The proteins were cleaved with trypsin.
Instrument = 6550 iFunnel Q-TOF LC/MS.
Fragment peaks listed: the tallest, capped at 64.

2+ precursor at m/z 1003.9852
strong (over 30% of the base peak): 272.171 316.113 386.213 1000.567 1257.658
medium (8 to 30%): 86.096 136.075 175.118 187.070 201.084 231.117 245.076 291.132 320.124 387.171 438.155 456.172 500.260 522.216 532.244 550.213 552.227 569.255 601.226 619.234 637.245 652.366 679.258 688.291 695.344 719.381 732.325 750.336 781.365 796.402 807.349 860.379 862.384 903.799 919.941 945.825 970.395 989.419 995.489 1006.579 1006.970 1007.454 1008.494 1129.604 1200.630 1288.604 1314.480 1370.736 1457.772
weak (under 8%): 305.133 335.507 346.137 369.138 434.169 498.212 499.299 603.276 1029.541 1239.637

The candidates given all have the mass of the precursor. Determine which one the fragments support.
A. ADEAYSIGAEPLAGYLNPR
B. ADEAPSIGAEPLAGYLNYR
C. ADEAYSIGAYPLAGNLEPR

Option: A; peptide: ADEAYSIGAEPLAGYLNPR.

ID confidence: firm
Labelled peaks:
imm L/I: 86.10
imm Y: 136.08
y1: 175.12
b2: 187.07
internal DE: 245.08
y2: 272.17
b3: 316.11
b4-H2O: 369.14
y3: 386.21
y4: 499.30
a5: 522.22
b5: 550.21
b6-H2O: 619.23
b6: 637.25
y6: 719.38
b7-H2O: 732.33
b7: 750.34
b8: 807.35
b9-H2O: 860.38
b10-H2O: 989.42
precursor-NH3^2: 995.49
y10: 1129.60
y11: 1200.63
y12-H2O: 1239.64
y12: 1257.66
b13: 1288.60
y13: 1370.74
y14: 1457.77